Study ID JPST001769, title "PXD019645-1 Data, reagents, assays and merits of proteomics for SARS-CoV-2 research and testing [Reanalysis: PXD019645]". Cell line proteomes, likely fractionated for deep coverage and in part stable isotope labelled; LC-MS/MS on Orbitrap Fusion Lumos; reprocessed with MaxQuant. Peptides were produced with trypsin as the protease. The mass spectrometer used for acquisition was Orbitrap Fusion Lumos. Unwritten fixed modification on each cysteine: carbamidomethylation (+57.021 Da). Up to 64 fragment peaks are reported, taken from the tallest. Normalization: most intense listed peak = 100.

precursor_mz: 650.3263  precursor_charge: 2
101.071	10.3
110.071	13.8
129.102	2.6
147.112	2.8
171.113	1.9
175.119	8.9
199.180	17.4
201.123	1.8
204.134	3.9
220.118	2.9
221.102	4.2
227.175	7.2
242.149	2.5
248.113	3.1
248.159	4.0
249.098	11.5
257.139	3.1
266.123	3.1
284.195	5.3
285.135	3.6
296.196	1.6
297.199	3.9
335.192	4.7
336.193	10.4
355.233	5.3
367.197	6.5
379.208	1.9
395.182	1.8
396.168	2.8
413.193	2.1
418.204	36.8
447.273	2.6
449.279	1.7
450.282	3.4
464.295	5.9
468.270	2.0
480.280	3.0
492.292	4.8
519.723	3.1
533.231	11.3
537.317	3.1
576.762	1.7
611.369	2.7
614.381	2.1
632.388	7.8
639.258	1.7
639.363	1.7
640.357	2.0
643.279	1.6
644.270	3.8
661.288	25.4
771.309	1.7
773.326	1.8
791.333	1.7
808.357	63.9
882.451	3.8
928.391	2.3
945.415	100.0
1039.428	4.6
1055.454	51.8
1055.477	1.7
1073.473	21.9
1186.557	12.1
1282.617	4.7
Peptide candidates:
#1 LLQHFQDGGER, 99%
Formula: C56H86N18O18
Mass error: +1.0 ppm
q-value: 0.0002
Measured neutral mass: 1298.638 Da
Order not shown by the fragments: G8-E10
Peak annotations:
101.071	10.3 "immonium Q"
110.071	13.8 "immonium H"
129.102	2.6 "?"
147.112	2.8 "?"
171.113	1.9 "?"
175.119	8.9 "y1"
199.180	17.4 "a2"
201.123	1.8 "?"
204.134	3.9 "?"
220.118	2.9 "?"
221.102	4.2 "?"
227.175	7.2 "b2"
242.149	2.5 "internal LQ"
248.113	3.1 "?"
248.159	4.0 "?"
249.098	11.5 "?"
257.139	3.1 "internal HF-CO"
266.123	3.1 "internal QH"
284.195	5.3 "?"
285.135	3.6 "internal HF"
296.196	1.6 "?"
297.199	3.9 "?"
335.192	4.7 "?"
336.193	10.4 "?"
355.233	5.3 "b3"
367.197	6.5 "?"
379.208	1.9 "internal LQH"
395.182	1.8 "?"
396.168	2.8 "y7-NH3++"
413.193	2.1 "internal QHF"
418.204	36.8 "y4"
447.273	2.6 "?"
449.279	1.7 "?"
450.282	3.4 "?"
464.295	5.9 "a4"
468.270	2.0 "?"
480.280	3.0 "?"
492.292	4.8 "b4"
519.723	3.1 "?"
533.231	11.3 "y5"
537.317	3.1 "?"
576.762	1.7 "?"
611.369	2.7 "a5"
614.381	2.1 "?"
632.388	7.8 "?"
639.258	1.7 "?"
639.363	1.7 "b5"
640.357	2.0 "?"
643.279	1.6 "y6-H2O"
644.270	3.8 "?"
661.288	25.4 "y6"
771.309	1.7 "?"
773.326	1.8 "?"
791.333	1.7 "y7-NH3"
808.357	63.9 "y7"
882.451	3.8 "b7"
928.391	2.3 "y8-NH3"
945.415	100.0 "y8"
1039.428	4.6 "?"
1055.454	51.8 "y9-H2O"
1055.477	1.7 "?"
1073.473	21.9 "y9"
1186.557	12.1 "y10"
1282.617	4.7 "?"